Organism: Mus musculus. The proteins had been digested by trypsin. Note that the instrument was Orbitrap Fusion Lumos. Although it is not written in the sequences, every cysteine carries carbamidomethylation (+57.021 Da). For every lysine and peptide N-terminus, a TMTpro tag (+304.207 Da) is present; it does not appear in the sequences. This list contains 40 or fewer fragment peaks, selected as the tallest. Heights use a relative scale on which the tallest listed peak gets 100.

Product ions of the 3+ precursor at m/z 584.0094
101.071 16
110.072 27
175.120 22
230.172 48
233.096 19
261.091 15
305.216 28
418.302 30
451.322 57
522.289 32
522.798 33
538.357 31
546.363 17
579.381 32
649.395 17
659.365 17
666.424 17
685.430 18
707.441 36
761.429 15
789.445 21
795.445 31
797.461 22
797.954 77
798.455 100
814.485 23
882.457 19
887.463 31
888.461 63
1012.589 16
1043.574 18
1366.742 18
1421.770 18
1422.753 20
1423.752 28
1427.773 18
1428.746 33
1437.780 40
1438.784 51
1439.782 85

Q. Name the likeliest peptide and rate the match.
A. LQREPDGAGAK - near certain

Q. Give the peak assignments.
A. 451.322 -> y1 +K, 579.381 -> y3 +GA, 707.441 -> y5 +GA, 418.302 -> b1 +L, 546.363 -> b2 +Q, 1043.574 -> b6, 522.289 -> b6²⁺, 685.430 -> b3-NH3, 814.485 -> b4-NH3, 101.071 -> Imm-Q, 305.216 -> whole tag